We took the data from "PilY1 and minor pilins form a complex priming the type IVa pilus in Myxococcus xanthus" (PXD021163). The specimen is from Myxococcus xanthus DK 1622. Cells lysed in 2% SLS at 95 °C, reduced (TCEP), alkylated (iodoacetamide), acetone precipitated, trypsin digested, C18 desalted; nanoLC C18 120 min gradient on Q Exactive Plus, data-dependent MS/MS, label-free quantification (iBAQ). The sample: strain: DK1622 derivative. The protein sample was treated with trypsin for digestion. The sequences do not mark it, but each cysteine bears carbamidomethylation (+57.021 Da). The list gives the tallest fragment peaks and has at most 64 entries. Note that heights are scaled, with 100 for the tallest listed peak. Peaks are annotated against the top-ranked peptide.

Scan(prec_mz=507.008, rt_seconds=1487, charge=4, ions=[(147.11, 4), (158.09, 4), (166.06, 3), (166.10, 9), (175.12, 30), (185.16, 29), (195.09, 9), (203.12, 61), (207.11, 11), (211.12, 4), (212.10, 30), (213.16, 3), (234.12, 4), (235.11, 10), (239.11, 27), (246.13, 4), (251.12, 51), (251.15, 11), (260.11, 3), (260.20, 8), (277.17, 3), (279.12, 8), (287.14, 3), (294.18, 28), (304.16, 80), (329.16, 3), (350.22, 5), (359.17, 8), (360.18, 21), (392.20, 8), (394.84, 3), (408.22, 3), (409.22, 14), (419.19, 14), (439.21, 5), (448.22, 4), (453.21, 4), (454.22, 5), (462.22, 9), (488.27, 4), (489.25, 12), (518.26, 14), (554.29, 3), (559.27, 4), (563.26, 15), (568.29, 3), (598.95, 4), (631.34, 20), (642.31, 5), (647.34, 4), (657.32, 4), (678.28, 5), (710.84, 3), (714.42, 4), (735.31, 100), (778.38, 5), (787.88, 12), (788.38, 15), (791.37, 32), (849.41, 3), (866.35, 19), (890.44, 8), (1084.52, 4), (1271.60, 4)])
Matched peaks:
y1 +R 175.12
y2 +E 304.16
y3 +D 419.19
y4 +V 518.26
y5 +L 631.34
y6 +C 791.37
y7 +V 890.44
y9 +GH 1084.52
y11²⁺ +AQ 642.31
y12²⁺ +H 710.84
y14²⁺ +PG 787.88
y15³⁺ +T 559.27
b2 +VL 213.16
b3 +H 350.22
b11²⁺ 568.29
y1-NH3 158.09
y2-NH3 287.14
y4-NH3²⁺ 251.12
a2 185.16
y14²⁺ M+1 788.38
Shortlist:
#1 VLHTPGHAQGHVCLVDER, probability 99%
PTMs: only the fixed ones | Molecular formula: C86H137N29O26S | Protein match: Metallo-beta-lactamase family protein (MXAN_5949, Q1CZT7) | Taxon: Myxococcus xanthus | Order not fixed by the main ion series: V1-L2, P5-G6, A8-Q9, G10-H11